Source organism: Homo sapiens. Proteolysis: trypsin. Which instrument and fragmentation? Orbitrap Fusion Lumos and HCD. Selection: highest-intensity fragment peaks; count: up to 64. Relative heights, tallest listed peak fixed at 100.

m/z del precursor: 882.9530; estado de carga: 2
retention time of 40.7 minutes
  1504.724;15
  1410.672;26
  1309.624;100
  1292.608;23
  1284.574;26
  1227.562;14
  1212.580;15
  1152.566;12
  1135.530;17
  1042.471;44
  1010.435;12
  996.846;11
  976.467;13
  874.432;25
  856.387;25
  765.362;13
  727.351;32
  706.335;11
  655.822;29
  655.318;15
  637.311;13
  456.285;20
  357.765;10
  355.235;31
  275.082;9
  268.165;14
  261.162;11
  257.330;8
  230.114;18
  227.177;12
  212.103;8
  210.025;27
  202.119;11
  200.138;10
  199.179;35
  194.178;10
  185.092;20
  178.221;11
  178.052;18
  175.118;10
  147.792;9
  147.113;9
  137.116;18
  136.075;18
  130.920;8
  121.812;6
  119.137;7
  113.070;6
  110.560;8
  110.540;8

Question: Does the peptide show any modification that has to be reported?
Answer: Yes, the peptide carries a heavy SILAC label on K15.

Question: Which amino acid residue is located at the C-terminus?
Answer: Lysine [K].

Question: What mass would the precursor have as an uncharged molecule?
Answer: 1763.891 Da, which is the difference m/z − 1.00728 multiplied by 2.

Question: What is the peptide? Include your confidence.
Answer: IIQTPGLWESENQNK[+8.0142]
Confidence: almost certain, 99%

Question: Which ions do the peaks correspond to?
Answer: y1-H2O = 137.116; a2 = 199.179; int. QT-CO = 202.119; int. QT-H2O = 212.103; b2 = 227.177; int. QT = 230.114; int. PGL = 268.165; b3 = 355.235; b4 = 456.285; y11^2 = 655.318; y6 = 727.351; y7 = 856.387; precursor-NH3^2 = 874.432; y8 = 1042.471; y10 = 1212.580; y11-NH3 = 1292.608; y11 = 1309.624; y12 = 1410.672

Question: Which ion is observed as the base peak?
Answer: Ion y11 is the peak at m/z 1309.624: the last 11 residues (PGLWESENQNK), charge 1+.

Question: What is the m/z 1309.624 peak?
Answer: m/z 1309.624 = y11; the last 11 residues (PGLWESENQNK), charge 1+.